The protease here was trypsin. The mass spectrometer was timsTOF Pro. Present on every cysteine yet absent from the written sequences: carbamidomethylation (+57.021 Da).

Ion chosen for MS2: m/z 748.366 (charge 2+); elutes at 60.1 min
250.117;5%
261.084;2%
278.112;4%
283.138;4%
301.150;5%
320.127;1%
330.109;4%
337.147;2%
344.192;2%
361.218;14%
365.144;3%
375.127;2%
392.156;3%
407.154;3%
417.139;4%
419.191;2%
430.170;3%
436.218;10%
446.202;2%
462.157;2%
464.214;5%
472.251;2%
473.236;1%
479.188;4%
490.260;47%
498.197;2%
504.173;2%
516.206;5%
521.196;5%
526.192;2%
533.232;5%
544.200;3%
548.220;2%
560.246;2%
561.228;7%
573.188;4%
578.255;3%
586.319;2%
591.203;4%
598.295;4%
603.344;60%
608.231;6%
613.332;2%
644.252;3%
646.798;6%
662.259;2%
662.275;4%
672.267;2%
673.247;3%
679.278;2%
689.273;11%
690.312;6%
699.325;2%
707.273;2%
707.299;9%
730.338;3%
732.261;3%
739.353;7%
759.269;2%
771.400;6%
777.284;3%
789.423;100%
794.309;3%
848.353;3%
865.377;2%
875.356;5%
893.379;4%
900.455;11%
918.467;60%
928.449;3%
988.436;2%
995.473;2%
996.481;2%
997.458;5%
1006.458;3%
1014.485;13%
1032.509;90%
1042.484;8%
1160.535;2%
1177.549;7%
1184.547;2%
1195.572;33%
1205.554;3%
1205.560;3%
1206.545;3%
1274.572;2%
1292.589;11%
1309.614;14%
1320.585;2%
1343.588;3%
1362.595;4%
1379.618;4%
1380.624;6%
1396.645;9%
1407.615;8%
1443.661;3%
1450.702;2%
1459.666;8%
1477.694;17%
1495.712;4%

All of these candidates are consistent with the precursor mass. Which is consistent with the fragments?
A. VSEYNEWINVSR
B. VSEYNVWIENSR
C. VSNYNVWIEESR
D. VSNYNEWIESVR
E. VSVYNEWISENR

D.

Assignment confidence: almost certain, 99%
Annotated peaks: 789.423 y_6; 1032.509 y_8; 603.344 y_5; 918.467 y_7; 490.260 y_4; 1195.572 y_9; 1309.614 y_10; 361.218 y_3; 900.455 y_7-H2O; 1292.589 y_10-NH3; 436.218 a_4; 1396.645 y_11; 707.299 b_6; 739.353 precursor-H2O++; 561.228 b_5-NH3; 1380.624 y_11-NH3 isotope; 690.312 y_11-NH3++; 646.798 y_10-NH3++; 301.150 b_3; 250.117 int NY-CO; 521.196 int NYNE; 464.214 b_4; 1379.618 y_11-NH3; 1495.712 precursor; 283.138 b_3-H2O; 278.112 int NY; 598.295 y_9++; 479.188 int SNYN; 893.379 b_7; 392.156 int NYN; 365.144 int SNY; 1006.458 b_8; 430.170 int NEW; 578.255 b_5; 407.154 int YNE; 865.377 a_7; 472.251 y_4-H2O; 560.246 b_5-H2O; 586.319 y_5-NH3; 344.192 y_3-NH3; 446.202 b_4-H2O; 473.236 y_4-NH3